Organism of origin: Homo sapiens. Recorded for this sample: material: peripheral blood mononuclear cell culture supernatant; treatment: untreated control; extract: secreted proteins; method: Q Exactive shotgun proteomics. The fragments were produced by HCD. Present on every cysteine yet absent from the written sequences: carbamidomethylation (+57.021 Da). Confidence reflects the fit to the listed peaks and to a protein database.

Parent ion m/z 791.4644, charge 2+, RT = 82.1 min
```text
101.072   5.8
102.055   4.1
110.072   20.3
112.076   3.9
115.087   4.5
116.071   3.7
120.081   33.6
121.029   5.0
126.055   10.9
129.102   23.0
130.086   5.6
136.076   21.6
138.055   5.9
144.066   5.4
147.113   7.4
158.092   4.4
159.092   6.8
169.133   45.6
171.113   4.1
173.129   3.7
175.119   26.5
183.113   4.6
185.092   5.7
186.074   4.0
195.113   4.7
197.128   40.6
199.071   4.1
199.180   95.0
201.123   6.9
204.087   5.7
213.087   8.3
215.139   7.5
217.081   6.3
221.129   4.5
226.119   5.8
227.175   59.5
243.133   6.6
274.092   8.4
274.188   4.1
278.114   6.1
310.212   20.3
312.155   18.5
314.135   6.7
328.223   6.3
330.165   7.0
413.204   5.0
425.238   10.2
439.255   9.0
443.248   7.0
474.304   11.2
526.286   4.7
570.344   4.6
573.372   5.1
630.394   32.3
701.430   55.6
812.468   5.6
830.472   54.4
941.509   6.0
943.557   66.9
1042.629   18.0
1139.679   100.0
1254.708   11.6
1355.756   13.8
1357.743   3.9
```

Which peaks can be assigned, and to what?
175.119 = y1, 274.188 = y2, 474.304 = y4, 573.372 = y5, 630.394 = y6, 701.430 = y7, 830.472 = y8, 943.557 = y9, 1042.629 = y10, 1139.679 = y11, 570.344 = y11 2+, 1254.708 = y12, 1355.756 = y13, 227.175 = b2, 328.223 = b3, 443.248 = b4, 158.092 = y1-NH3, 812.468 = y8-H2O, 310.212 = b3-H2O, 425.238 = b4-H2O, 199.180 = a2, 169.133 = internal PV-CO, 173.129 = internal SL-CO, 183.113 = internal SL-H2O, 185.092 = internal DP-CO, 197.128 = internal PV, 199.071 = internal TD-H2O, 201.123 = internal SL, 213.087 = internal DP, 215.139 = internal LT, 217.081 = internal TD, 243.133 = internal LE, 312.155 = internal DPV, 314.135 = internal TDP, 330.165 = internal LTD, 413.204 = internal TDPV, 439.255 = internal PVLE, 102.055 = imm E

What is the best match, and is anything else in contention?
LLTDPVLEAGVSLVR (confident)

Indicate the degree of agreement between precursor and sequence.
Theoretical m/z = 791.4642, thus error = +0.3 ppm.

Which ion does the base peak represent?
The ion y11 gives the peak at m/z 1139.679; it corresponds to the last 11 residues (PVLEAGVSLVR), charge 1+.

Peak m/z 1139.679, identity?
mz=1139.679; ion=y11; description=the last 11 residues (PVLEAGVSLVR), charge 1+

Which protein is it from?
Macrophage colony-stimulating factor 1 receptor (CSF1R, P07333), residues 128 to 142.